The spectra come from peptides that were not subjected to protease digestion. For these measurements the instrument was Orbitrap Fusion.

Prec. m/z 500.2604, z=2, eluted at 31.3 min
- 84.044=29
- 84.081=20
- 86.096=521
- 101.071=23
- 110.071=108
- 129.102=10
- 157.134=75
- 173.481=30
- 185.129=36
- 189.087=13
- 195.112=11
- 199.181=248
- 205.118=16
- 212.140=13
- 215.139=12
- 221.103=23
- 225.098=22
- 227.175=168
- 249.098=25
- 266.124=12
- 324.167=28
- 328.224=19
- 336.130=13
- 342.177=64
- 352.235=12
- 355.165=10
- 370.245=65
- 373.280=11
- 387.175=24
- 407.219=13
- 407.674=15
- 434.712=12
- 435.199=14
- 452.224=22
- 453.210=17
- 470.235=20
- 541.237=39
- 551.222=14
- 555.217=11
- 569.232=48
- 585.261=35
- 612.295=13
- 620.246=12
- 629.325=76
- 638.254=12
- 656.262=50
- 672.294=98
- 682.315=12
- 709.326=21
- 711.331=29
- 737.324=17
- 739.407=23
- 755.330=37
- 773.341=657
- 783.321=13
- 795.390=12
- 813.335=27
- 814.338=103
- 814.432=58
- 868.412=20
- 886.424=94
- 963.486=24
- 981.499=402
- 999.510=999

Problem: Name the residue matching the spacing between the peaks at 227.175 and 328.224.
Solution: Here the gap is 101.049, a match for threonine (T) with its residue mass of 101.048.

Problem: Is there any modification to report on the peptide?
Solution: No, none.

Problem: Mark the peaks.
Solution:
205.118: y2
342.177: y3
470.235: y4
585.261: y5
672.294: y6
773.341: y7
387.175: y7^2
886.424: y8
227.175: b2
328.224: b3
324.167: y3-H2O
452.224: y4-H2O
453.210: y4-NH3
755.330: y7-H2O
868.412: y8-H2O
434.712: y8-H2O^2
435.199: y8-NH3^2
199.181: a2
999.510: parent
189.087: TS internal
215.139: LT internal
225.098: HS internal
266.124: QH internal
84.044: imm Q-NH3
86.096: imm L/I
101.071: imm Q
110.071: imm H

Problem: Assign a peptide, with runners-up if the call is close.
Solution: ILTSDQHSV (99%)

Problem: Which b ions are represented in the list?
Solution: b2 and b3.

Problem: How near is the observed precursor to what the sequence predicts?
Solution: m/z calculated: 500.2589. Resulting error: +3.0 ppm.

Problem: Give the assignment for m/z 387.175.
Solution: m/z 387.175 corresponds to y7^2, i.e. the last 7 residues (TSDQHSV), charge 2+.

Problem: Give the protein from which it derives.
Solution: Diacylglycerol kinase delta (DGKD, Q16760), residues 491 to 499.